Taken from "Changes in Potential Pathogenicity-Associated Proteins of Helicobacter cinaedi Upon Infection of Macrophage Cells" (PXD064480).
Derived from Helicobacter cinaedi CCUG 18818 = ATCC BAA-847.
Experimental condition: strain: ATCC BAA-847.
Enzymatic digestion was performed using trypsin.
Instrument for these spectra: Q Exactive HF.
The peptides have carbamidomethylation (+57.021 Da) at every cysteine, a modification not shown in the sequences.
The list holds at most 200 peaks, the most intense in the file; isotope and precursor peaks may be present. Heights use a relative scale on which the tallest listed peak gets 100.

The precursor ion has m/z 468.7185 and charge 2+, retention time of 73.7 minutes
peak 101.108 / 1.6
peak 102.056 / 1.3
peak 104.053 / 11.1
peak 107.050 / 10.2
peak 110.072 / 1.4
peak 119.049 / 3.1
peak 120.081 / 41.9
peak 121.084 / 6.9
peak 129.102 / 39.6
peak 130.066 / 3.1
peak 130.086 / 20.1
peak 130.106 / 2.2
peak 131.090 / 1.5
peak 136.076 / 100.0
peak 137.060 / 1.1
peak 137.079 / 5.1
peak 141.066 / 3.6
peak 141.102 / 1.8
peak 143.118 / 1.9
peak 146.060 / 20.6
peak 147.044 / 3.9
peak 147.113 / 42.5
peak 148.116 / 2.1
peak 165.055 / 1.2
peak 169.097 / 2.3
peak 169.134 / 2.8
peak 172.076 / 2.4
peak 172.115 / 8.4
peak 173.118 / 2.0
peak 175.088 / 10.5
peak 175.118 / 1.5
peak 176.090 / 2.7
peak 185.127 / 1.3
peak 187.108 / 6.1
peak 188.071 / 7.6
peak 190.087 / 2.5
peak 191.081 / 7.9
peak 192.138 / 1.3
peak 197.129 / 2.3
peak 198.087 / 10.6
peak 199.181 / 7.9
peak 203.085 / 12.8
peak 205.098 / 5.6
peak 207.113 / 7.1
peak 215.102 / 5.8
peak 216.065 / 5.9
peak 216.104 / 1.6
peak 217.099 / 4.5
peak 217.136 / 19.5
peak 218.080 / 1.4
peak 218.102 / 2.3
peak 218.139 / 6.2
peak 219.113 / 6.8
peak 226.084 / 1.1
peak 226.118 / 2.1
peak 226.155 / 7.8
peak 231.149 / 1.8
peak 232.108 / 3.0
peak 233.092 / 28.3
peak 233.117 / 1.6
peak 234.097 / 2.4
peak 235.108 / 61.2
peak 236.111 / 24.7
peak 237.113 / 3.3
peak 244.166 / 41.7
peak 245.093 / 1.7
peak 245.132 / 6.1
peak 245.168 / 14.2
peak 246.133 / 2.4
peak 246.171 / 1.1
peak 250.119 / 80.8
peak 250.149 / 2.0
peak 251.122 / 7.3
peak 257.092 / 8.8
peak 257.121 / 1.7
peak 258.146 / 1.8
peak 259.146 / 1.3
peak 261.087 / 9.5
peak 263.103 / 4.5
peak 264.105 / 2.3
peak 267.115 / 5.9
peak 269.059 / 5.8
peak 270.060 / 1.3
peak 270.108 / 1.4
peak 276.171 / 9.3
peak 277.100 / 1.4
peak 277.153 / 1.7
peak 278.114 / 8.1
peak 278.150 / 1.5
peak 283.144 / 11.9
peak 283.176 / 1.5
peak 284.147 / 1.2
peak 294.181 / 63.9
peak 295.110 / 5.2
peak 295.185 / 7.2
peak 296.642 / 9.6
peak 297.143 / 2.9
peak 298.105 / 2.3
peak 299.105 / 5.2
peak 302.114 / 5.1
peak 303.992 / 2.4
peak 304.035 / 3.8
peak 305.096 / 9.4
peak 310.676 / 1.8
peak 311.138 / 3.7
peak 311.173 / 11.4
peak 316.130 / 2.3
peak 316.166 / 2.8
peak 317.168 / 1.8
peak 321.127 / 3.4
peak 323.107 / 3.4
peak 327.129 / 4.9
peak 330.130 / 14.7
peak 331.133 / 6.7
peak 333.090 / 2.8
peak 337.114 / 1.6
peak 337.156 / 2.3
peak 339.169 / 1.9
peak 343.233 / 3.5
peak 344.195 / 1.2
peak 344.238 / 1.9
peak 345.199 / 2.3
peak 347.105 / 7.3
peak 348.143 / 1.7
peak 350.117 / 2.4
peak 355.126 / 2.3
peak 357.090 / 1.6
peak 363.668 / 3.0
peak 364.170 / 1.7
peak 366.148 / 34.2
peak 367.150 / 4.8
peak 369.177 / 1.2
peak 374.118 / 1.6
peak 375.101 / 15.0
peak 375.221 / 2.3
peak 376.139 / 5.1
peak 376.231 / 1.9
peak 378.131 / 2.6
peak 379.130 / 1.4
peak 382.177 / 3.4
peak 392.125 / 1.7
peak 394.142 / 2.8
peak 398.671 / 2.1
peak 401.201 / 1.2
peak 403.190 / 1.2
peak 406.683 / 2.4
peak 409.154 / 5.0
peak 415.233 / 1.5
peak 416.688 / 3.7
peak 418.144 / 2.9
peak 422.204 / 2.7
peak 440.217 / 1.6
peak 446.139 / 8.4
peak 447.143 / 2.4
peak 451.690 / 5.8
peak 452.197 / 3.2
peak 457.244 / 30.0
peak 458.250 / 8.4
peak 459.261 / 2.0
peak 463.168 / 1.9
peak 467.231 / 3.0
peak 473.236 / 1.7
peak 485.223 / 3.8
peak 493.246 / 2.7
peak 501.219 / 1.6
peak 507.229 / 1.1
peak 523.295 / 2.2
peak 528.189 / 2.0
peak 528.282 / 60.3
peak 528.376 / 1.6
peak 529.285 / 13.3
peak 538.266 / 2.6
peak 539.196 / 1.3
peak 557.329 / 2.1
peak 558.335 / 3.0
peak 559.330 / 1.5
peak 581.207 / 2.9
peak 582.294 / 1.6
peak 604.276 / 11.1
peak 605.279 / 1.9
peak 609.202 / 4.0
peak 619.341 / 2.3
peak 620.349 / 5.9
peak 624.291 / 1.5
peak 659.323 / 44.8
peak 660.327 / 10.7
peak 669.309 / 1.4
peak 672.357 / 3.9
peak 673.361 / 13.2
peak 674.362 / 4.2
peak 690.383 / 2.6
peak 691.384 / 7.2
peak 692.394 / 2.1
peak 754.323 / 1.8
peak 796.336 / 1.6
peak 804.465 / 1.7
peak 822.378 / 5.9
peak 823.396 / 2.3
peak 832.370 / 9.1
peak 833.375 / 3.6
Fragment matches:
mz,ion
147.113,y(1) +K
294.181,y(2) +F
457.244,y(3) +Y
528.282,y(4) +A
659.323,y(5) +M
822.378,y(6) +Y
278.114,b(2) +NY
409.154,b(3) +M
129.102,y(1)-18
130.086,y(1)-17
276.171,y(2)-18
277.153,y(2)-17
440.217,y(3)-17
261.087,b(2)-17
392.125,b(3)-17
463.168,b(4)-17
250.119,a(2)
203.085,internal MA
207.113,internal AY-28
235.108,internal AY
267.115,internal YM-28
283.144,internal YF-28
295.110,internal YM
311.138,internal YF
366.148,internal YMA
382.177,internal AYF
101.108,K immonium
104.053,M immonium
120.081,F immonium
136.076,Y immonium
121.084,F immonium isotope
130.106,y(1)-18 isotope
131.090,y(1)-17 isotope
137.079,Y immonium isotope
148.116,y(1) isotope
236.111,internal AY isotope
237.113,internal AY 2nd isotope
251.122,a(2) isotope
284.147,internal YF-28 isotope
295.185,y(2) isotope
367.150,internal YMA isotope
458.250,y(3) isotope
529.285,y(4) isotope
660.327,y(5) isotope
Putative peptide: NYMAYFK - 0.99
Elemental formula: C45H61N9O11S
Monoisotopic mass: 935.4211 Da
Mass error: +1.4 ppm
Intensity explained: 55%
Cleavages seen: 6 of 6
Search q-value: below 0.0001
Organism: Helicobacter cinaedi
Order not shown by the fragments: none